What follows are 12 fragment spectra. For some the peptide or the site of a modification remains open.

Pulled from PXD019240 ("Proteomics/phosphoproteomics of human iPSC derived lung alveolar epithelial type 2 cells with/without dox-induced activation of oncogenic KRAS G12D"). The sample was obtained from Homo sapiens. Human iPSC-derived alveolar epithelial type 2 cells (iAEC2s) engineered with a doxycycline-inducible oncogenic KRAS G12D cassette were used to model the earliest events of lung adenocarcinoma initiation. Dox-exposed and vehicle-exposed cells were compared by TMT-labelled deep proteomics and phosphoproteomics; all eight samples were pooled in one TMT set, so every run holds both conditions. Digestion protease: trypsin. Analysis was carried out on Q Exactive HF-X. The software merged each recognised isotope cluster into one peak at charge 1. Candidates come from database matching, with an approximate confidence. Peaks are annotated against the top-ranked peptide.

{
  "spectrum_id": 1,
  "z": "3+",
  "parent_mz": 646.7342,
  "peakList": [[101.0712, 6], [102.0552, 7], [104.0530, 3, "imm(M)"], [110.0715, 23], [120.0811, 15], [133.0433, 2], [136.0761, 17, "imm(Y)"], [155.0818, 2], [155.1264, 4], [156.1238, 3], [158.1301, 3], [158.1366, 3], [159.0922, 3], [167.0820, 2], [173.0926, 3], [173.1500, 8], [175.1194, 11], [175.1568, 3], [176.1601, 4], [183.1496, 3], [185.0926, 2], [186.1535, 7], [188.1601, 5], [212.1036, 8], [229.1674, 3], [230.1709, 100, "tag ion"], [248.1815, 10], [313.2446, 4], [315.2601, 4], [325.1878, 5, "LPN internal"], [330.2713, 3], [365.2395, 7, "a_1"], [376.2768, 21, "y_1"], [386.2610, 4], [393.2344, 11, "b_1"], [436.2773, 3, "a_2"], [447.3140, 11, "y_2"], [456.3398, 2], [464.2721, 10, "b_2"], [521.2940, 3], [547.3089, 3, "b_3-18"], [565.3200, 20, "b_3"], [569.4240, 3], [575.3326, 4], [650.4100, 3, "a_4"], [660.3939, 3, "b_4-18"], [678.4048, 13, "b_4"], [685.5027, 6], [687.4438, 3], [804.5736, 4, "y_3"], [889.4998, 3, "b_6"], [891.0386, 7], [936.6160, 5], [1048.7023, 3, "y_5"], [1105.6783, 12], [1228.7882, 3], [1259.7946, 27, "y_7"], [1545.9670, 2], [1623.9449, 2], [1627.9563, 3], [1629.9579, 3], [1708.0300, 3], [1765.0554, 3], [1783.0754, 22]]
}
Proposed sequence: (+229.16)-YATLPNIMK(+229.16)AK(+229.16) isolated at M+1
Probability correct: 0.99
Close rivals: none in contention
Calculated mass: 1936.1788 Da

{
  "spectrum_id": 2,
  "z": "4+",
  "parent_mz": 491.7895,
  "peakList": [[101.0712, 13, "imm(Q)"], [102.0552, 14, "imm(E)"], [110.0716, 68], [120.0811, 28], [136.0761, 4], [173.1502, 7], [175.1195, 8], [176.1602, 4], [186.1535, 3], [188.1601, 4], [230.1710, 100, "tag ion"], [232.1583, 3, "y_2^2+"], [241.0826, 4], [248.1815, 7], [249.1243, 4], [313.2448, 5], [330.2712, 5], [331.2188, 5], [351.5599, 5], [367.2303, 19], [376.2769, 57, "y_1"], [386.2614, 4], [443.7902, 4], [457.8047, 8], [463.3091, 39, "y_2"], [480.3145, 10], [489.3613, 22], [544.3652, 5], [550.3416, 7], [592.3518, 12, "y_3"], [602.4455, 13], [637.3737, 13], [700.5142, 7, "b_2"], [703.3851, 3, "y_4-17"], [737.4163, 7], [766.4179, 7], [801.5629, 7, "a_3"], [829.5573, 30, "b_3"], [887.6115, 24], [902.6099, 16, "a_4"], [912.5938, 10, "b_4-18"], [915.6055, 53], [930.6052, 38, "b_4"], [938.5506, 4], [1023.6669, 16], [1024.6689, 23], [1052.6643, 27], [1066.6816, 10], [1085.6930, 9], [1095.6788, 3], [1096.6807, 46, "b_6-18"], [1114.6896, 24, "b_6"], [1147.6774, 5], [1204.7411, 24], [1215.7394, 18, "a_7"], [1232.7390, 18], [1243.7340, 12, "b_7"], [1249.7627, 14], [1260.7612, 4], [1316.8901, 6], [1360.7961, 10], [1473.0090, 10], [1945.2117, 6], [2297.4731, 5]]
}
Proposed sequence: (+229.16)-IK(+229.16)ETPSEQESK(+229.16) isolated at M+1
Probability correct: 0.99
Close rivals: none in contention
Calculated mass: 1962.1242 Da

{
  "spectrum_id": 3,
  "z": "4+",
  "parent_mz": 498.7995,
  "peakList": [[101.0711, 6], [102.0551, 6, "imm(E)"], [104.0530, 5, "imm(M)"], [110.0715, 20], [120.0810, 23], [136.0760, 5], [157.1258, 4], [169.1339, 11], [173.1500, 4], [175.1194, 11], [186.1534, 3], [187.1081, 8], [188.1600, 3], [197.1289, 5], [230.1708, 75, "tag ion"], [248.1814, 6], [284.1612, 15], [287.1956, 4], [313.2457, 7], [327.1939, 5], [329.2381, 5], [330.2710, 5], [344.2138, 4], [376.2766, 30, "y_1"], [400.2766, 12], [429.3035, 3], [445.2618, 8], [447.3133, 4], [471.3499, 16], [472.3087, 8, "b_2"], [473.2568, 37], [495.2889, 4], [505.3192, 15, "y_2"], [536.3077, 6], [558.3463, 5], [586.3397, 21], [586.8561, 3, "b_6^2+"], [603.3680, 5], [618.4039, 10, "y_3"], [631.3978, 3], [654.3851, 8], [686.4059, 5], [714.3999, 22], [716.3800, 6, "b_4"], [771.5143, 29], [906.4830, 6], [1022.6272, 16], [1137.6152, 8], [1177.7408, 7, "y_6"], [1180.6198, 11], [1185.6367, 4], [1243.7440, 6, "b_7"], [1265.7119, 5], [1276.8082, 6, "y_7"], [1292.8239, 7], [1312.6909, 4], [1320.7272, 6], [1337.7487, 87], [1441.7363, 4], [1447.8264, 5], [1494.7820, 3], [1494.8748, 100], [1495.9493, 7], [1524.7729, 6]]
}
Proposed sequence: NK(+229.16)DEVK(+229.16)AMIEK(+229.16)
Probability correct: 0.90
Close rivals: none in contention
Calculated mass: 1991.1694 Da

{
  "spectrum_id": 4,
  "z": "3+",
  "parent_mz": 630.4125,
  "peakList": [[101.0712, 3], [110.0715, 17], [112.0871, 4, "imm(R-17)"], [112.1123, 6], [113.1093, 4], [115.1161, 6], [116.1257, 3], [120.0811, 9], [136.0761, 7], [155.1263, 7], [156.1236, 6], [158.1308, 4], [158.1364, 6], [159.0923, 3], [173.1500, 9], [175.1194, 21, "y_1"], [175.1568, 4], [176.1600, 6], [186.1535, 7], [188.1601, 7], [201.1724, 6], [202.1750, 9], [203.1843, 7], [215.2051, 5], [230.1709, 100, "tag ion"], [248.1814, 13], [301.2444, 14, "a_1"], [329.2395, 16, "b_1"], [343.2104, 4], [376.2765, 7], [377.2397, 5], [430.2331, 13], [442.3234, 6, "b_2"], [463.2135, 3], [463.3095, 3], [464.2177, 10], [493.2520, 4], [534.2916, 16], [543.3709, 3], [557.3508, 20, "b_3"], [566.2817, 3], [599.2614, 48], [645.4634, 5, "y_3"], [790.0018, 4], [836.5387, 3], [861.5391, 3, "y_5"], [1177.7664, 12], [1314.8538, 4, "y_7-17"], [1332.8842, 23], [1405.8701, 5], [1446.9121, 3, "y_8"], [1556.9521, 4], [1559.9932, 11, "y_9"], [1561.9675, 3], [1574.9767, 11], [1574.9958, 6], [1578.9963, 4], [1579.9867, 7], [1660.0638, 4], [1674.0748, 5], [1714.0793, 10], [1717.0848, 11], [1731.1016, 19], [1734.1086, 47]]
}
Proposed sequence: (+229.16)-VIDLK(+229.16)SELK(+229.16)R isolated at M+1
Probability correct: 0.99
Close rivals: none in contention
Calculated mass: 1887.2126 Da

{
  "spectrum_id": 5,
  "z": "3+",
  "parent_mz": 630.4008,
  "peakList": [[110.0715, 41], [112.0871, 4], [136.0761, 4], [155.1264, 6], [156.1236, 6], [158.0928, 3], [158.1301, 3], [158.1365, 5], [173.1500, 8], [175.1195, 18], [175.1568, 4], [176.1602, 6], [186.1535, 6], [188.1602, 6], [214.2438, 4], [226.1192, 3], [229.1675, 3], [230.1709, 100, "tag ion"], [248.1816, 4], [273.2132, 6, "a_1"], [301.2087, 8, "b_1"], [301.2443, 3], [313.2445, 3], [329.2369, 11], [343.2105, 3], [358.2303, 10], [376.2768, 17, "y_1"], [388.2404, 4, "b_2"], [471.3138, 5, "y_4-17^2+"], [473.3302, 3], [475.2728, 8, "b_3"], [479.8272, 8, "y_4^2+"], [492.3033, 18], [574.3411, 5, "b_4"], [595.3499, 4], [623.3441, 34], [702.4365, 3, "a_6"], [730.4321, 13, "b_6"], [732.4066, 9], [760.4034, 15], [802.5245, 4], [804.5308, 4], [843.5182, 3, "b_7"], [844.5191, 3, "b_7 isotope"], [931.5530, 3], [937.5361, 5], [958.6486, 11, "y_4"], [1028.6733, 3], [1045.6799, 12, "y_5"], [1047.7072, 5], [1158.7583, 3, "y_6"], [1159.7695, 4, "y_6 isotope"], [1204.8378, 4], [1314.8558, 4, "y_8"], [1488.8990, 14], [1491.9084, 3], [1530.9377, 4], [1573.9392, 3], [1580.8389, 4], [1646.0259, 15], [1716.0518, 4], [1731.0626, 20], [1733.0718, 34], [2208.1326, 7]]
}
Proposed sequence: (+229.16)-ASSVGVLSPQK(+229.16)K(+229.16) isolated at M+1
Probability correct: 0.99
Close rivals: none in contention
Calculated mass: 1887.1762 Da

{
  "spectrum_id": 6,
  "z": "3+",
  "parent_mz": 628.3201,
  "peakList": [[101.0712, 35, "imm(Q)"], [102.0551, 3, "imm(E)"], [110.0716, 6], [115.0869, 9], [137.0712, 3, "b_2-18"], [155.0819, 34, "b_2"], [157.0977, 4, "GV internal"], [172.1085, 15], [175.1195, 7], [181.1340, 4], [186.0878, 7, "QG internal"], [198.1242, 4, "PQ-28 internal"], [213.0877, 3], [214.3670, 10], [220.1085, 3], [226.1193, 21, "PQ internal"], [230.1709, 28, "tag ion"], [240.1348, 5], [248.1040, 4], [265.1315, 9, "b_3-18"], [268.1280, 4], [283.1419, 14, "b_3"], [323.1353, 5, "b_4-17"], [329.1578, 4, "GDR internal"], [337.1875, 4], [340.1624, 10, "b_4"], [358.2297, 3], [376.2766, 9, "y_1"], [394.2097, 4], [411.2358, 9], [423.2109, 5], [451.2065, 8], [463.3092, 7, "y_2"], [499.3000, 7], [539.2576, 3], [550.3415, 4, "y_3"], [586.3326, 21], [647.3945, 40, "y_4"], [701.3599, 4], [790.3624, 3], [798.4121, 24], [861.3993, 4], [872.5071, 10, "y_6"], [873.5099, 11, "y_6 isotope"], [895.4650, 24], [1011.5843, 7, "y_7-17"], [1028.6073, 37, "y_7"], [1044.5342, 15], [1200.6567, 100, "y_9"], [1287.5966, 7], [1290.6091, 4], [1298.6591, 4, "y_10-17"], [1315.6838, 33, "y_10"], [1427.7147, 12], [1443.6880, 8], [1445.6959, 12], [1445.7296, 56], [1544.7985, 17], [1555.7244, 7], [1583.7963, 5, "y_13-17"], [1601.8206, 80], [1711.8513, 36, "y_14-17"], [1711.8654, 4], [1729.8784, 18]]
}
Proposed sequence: GPQGVEDGDRPQPSSK(+229.16)
Probability correct: 0.99
Close rivals: none in contention
Calculated mass: 1881.9384 Da

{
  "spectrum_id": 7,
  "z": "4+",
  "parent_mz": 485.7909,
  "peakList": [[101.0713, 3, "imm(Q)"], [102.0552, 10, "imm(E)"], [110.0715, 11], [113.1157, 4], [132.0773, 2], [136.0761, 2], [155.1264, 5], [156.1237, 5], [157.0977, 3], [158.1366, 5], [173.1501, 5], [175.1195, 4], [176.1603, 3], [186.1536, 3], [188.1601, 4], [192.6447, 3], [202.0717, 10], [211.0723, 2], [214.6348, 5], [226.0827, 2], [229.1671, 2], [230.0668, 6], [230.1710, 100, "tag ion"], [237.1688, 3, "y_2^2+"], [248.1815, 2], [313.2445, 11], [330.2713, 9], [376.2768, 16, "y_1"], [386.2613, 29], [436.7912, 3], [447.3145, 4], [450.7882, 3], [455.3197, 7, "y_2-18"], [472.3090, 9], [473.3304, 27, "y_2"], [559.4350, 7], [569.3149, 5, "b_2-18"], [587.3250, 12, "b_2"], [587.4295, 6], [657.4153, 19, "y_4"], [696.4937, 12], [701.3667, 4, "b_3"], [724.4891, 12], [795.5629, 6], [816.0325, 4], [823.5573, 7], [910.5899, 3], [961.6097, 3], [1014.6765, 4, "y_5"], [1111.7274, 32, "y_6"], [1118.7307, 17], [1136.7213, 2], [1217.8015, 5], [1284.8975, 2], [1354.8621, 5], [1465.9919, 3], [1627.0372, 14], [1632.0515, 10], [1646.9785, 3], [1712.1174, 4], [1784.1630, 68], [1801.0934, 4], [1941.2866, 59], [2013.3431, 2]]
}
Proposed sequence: (+229.16)-EK(+100.02)NQPK(+229.16)PSPK(+229.16)
Probability correct: 0.85
Close rivals: none in contention
Calculated mass: 1939.1347 Da

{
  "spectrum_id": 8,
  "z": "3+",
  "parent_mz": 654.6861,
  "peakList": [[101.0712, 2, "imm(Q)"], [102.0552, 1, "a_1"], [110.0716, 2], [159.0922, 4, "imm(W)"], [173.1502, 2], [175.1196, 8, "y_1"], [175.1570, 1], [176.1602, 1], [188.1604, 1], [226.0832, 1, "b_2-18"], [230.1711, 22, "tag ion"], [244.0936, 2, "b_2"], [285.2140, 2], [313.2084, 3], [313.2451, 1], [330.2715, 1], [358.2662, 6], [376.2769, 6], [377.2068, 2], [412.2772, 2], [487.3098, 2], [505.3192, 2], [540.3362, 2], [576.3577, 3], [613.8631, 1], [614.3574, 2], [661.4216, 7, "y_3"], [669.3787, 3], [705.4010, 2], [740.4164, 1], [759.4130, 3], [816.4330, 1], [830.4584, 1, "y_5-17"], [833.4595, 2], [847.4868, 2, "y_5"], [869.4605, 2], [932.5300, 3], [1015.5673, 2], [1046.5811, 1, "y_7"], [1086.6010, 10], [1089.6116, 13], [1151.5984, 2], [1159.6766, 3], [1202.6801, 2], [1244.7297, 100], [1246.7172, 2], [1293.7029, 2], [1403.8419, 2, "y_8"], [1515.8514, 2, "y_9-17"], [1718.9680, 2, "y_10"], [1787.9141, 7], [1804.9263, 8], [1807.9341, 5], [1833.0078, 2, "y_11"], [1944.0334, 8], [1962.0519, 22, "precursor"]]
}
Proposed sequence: ENWEK(+229.16)AQADK(+229.16)ER
Probability correct: 0.90
Close rivals: none in contention
Calculated mass: 1961.0372 Da

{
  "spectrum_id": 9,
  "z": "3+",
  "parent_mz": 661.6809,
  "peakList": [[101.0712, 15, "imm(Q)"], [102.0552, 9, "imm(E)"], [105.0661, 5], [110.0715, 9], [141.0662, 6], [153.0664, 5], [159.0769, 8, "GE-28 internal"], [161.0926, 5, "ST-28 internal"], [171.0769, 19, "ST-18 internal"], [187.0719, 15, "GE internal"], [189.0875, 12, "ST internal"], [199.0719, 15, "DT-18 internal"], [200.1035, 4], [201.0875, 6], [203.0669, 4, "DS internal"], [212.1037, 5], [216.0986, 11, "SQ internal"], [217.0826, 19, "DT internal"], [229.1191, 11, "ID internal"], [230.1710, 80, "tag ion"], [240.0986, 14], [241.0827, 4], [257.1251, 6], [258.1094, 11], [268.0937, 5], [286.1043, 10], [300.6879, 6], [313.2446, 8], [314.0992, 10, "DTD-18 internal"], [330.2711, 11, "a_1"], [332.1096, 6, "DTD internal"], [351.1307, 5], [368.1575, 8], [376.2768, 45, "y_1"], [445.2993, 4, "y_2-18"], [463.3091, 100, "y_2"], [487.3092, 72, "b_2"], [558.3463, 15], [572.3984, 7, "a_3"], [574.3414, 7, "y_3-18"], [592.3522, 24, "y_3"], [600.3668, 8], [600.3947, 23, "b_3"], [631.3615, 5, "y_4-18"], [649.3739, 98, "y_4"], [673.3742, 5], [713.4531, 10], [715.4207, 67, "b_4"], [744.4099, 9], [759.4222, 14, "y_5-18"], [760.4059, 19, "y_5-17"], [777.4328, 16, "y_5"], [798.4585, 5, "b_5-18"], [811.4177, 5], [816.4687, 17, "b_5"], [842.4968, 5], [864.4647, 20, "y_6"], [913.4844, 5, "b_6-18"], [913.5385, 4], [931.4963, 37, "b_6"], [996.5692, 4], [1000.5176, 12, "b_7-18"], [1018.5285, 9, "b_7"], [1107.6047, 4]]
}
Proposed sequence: K(+229.16)EIDTDSTSQGESK(+229.16)
Probability correct: 0.98
Close rivals: none in contention
Calculated mass: 1982.0210 Da

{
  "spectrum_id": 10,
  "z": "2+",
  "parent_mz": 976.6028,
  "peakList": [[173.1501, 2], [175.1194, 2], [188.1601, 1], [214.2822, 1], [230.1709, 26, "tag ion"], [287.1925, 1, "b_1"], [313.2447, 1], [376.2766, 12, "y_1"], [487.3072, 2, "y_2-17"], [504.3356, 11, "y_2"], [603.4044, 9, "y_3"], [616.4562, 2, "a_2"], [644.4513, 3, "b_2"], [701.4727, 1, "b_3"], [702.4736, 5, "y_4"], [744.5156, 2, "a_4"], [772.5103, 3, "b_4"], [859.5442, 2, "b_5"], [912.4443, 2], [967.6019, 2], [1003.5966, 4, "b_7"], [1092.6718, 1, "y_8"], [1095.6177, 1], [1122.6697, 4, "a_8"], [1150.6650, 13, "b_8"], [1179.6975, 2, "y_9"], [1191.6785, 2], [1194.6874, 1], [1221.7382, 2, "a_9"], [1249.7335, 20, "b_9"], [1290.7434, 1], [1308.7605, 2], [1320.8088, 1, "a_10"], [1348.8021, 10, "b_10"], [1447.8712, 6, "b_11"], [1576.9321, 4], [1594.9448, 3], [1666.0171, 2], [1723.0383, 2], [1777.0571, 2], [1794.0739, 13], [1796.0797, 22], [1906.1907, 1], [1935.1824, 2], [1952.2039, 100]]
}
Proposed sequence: (+229.16)-GK(+229.16)GASGSFVVVQK(+229.16) isolated at M+1
Probability correct: 0.99
Close rivals: none in contention
Calculated mass: 1950.1871 Da

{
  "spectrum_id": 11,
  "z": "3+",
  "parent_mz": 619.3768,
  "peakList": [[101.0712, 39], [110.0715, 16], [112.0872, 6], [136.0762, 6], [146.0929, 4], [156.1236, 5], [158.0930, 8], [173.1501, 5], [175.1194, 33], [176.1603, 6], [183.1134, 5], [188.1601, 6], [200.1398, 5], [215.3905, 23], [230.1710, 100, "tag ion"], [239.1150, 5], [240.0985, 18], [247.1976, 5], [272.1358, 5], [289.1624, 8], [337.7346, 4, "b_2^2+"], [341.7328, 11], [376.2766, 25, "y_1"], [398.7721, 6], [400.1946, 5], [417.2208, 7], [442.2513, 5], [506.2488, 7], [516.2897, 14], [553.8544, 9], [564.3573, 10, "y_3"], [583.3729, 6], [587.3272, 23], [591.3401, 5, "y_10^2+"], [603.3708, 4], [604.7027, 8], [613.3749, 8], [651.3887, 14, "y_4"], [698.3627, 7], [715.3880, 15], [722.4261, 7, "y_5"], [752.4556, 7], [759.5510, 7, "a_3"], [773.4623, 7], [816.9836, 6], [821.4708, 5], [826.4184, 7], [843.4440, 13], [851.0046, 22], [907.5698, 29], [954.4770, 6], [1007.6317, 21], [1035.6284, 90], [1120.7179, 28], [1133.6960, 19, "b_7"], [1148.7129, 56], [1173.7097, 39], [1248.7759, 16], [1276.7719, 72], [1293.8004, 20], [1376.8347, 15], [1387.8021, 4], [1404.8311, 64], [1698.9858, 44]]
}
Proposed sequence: (+229.16)-SK(+229.16)ISTGTASSTK(+229.16) isolated at M+1
Probability correct: 0.70
Close rivals: none in contention

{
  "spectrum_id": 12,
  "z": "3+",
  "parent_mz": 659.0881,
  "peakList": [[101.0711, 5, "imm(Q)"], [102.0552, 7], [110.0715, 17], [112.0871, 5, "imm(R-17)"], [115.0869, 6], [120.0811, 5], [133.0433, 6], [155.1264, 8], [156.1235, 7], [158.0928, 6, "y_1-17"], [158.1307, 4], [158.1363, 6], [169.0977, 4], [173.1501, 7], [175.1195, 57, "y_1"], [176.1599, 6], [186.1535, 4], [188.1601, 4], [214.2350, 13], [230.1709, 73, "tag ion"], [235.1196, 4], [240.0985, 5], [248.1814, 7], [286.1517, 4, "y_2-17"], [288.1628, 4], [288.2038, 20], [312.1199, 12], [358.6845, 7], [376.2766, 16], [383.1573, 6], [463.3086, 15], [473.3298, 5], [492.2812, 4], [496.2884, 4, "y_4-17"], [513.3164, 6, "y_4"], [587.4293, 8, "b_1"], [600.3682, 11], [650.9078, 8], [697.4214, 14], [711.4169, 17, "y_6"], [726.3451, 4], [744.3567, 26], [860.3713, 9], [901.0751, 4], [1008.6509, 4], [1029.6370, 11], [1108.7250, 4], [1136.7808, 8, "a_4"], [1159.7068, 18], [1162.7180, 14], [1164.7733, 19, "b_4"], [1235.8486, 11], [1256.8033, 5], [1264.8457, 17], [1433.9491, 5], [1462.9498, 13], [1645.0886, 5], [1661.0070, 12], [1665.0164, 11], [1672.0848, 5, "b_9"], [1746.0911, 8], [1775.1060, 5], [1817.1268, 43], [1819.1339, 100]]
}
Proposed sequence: (+229.16)-K(+229.16)GYK(+229.16)VPTPIQR isolated at M+1
Probability correct: 0.99
Close rivals: none in contention
Calculated mass: 1973.2395 Da